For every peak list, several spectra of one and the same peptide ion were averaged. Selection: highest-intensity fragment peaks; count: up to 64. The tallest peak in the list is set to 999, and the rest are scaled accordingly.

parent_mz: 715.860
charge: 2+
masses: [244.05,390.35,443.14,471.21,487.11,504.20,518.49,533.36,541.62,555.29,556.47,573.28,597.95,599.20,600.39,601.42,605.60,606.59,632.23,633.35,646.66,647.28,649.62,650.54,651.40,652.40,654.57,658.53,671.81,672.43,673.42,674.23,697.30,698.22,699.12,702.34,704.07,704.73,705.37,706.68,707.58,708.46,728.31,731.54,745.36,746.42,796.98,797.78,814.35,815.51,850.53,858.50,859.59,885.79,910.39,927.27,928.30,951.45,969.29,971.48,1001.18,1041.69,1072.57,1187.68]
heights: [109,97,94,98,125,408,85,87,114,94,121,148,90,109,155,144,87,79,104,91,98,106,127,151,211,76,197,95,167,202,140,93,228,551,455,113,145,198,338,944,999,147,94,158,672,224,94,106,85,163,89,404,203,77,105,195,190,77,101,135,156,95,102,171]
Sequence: NEDTLLQLNNEK (0.99)
Modified residues: none
Chemical formula: C59H99N17O24
Theoretical neutral mass: 1429.7049 Da
Explained intensity: 34%
Bonds covered: 8 of 11
Annotation: 706.68 -> precursor-18^2, 745.36 -> y6, 504.20 -> y4, 858.50 -> y7, 746.42 -> y6 M+1, 859.59 -> y7 M+1, 1187.68 -> y10, 573.28 -> b5, 971.48 -> y8, 244.05 -> b2, 910.39 -> b8-17, 1072.57 -> y9, 390.35 -> y3, 443.14 -> b4-17, 555.29 -> b5-18, 814.35 -> b7

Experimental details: The biological source of the sample is Plasmodium falciparum. Fragmentation mode: CID. Fragments were measured at unit resolution, so match them within 0.5 m/z.